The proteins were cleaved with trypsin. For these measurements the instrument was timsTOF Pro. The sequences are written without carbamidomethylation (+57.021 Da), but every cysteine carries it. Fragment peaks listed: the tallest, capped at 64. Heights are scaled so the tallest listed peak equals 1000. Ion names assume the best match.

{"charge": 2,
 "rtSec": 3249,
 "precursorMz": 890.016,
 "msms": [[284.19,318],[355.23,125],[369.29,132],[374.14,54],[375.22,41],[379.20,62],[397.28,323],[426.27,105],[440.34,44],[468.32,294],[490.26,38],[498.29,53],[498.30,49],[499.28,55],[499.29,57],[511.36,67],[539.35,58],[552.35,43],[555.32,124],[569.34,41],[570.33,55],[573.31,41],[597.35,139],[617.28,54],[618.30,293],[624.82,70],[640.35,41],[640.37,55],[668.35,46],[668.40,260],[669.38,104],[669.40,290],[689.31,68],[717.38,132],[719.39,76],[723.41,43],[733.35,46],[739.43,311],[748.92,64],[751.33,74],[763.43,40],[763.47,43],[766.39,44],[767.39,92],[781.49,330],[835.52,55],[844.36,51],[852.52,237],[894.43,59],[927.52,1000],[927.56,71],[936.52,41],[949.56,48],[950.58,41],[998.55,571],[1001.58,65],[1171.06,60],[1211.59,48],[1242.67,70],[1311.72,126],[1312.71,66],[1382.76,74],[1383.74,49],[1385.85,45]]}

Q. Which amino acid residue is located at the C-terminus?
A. It is lysine (K).

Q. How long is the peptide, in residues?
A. 18 residues in total.

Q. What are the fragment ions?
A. 284.19 = b3, 355.23 = int. VALA, 369.29 = a4, 375.22 = y3, 397.28 = b4, 468.32 = b5, 490.26 = y4, 511.36 = a6, 539.35 = b6, 618.30 = y6, 668.40 = b7, 717.38 = y7, 763.47 = b8-H2O, 781.49 = b8, 852.52 = b9, 927.52 = y9, 949.56 = b10, 998.55 = y10, 1311.72 = y13, 1382.76 = y14

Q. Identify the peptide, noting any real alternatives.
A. IVALAAEIAPLVGADVEK (firm)

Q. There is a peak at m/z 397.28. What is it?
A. m/z 397.28 is labelled b4, which refers to the first 4 residues (IVAL), charge 1+.

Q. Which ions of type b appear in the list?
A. b3, b4, b5, b6, b7, b8, b9 and b10.

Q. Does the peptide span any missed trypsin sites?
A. The peptide contains none.

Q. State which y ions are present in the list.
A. y3, y4, y6, y7, y9, y10, y13 and y14.